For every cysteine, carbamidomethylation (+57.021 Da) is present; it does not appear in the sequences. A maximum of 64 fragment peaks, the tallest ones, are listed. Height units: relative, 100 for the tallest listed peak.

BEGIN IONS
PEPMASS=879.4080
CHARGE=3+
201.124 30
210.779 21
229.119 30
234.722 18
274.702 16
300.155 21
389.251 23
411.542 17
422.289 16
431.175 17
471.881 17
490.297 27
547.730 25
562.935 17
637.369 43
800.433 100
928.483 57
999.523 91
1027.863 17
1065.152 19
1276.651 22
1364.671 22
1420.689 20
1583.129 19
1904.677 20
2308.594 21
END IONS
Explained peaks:
y_6: 800.433
y_8: 999.523
y_7: 928.483
y_5: 637.369
b_2: 229.119
a_2: 201.124
y_4: 490.297
y_3: 389.251
y_11: 1276.651
b_3: 300.155
y_13: 1420.689
Best candidate: DLAENLSSEGAEGSGGYAQYFTTIR
Confidence: 0.90
Mods: none
Molecular formula: C113H170N30O43
Mass error: -0.6 ppm
Share of listed intensity explained: 62%
Bond coverage: 10 of 24
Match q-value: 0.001
From protein: Putative iron/lead transporter (NVIE_013460, A0A060HJ83)
Neutral mass: 2635.202 Da

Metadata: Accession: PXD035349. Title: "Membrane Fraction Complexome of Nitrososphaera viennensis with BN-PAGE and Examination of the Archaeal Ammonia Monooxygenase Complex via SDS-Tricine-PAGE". The origin of the sample is Nitrososphaera viennensis EN76. Sample details: strain: EN76; material: membrane fraction; medium: freshwater medium with ammonium chloride and pyruvate; setting: continuous bioreactor culture; extract: n-dodecyl-beta-D-maltoside solubilised membrane proteins, gel bands. Proteins were cut into peptides with trypsin. The peptides were measured on Q Exactive HF. Where isotope peaks gave a fragment's charge, it was converted to its singly charged m/z.